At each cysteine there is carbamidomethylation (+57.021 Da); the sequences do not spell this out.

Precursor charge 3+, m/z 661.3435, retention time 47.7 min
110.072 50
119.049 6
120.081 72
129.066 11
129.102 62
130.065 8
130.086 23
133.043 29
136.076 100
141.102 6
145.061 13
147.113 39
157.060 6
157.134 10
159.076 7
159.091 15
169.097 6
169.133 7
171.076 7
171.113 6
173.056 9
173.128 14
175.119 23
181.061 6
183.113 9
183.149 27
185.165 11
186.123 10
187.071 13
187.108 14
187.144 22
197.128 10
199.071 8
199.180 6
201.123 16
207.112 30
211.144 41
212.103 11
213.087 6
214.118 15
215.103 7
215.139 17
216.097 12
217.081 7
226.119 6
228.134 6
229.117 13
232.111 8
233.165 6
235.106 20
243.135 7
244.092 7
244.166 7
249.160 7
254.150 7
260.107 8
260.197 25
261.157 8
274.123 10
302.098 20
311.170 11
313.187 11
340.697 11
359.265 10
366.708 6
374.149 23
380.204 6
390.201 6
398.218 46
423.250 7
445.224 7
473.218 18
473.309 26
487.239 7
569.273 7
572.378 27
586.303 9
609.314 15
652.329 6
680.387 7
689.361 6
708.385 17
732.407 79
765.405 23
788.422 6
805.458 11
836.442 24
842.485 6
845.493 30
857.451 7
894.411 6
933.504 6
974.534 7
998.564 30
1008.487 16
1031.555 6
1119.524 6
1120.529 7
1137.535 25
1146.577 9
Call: IFHPNVGAN(+0.98)GEICVNVLK
How sure: 0.99
PTMs: deamidation on N9
Precursor error: -0.2 ppm
Intensity explained: 51%
Cleavages seen: 15 of 17
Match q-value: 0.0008
Protein: Ubiquitin-conjugating enzyme E2 S (UBE2S, Q16763)
Species: Homo sapiens
Residues the ladder does not order: I1-F2, P4-N5
Fragment matches: 147.113 = y1, 260.197 = y2, 359.265 = y3, 473.309 = y4, 572.378 = y5, 732.407 = y6, 366.708 = y6++, 845.493 = y7, 423.250 = y7++, 974.534 = y8, 1031.555 = y9, 1146.577 = y10, 261.157 = b2, 398.218 = b3, 609.314 = b5, 708.385 = b6, 765.405 = b7, 836.442 = b8, 1008.487 = b10, 1137.535 = b11, 569.273 = b11++, 129.102 = y1-H2O, 130.086 = y1-NH3, 380.204 = b3-H2O, 1119.524 = b11-H2O, 233.165 = a2, 680.387 = a6, 228.134 = int VGA, 244.092 = int GAN(+0.98), 302.098 = int N(+0.98)GE, 311.170 = int PNV, 313.187 = int VNV, 374.149 = int CVN, 473.218 = int CVNV, 110.072 = H immonium, 120.081 = F immonium, 133.043 = C(cam) immonium, 1120.529 = b11-H2O 13C

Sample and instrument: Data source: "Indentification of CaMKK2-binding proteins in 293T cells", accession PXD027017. Species sampled: Homo sapiens. Experimental condition: strain: HEK293T; material: cells; genotype: overexpression of Flag-CaMKK2; treatment: pull-down with bait Flag-CaMKK2; extract: anti-Flag immunoprecipitate. enzyme=trypsin. Measured on Q Exactive (HCD).